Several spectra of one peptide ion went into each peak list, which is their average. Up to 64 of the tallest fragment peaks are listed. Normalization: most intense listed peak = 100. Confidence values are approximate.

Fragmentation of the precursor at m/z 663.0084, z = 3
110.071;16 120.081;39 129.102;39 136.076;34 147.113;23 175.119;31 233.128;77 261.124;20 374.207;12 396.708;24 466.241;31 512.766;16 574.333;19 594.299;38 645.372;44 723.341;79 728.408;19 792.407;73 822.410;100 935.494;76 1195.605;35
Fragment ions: y(1) (175.119), y(4) (466.241), y(5) (594.299), y(6) (723.341), y(7) (822.410), y(8) (935.494), y(10) (1195.605), b(5) (574.333), b(6) (645.372), b(7) (792.407), b(7) 2+ (396.708), b(7)-CH4SO (728.408), internal PY-CO (233.128), internal PY (261.124), internal PYL (374.207), immonium F (120.081), immonium Y (136.076)
Candidates, best first:
* KNFALAM(+15.99)PYLVEQGFSR (high)
Chemical formula: C91H139N23O25S | Calculated monoisotopic mass: 1986.0033 Da | Share of listed intensity explained: 89% | Backbone bonds with an ion: 9 of 16 | Protein match: Glycerol-3-phosphate transporter (glpT, P08194) | Residues: 46-62 | Taxon: Escherichia coli

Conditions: Sample: Escherichia coli. Spectra were acquired by HCD fragmentation.